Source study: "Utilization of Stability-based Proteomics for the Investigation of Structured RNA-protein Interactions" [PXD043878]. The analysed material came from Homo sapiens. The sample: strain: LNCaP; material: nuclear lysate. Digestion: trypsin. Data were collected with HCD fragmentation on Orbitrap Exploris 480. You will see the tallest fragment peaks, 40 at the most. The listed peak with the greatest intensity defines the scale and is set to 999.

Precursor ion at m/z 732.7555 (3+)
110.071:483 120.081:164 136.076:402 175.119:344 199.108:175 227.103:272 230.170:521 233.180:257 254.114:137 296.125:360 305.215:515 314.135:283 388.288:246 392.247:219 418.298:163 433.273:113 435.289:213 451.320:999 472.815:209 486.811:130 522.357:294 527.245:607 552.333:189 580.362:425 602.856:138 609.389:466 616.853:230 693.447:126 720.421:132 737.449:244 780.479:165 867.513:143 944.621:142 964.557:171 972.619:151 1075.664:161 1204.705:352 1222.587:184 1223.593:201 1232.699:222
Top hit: [TMTpro]-RITSPLMEPSSIEK[TMTpro], near certain, 98%
PTMs: a TMTpro tag on the N-terminus and a TMTpro tag on K14; Error: -1.6 ppm; Matched intensity: 42%; Bonds covered: 8 of 13; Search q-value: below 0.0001; Protein match: Proteasome subunit alpha type-5 (PSMA5, P28066); Position in protein: 53-66
Fragment assignments:
296.125: int. EPS-H2O
305.215: whole tag
314.135: int. EPS
451.320: y1
486.811: b6 2+
552.333: b7 2+
580.362: y2
616.853: b8 2+
693.447: y3
780.479: y4
867.513: y5
944.621: a6
964.557: y6
972.619: b6
1204.705: a8
1232.699: b8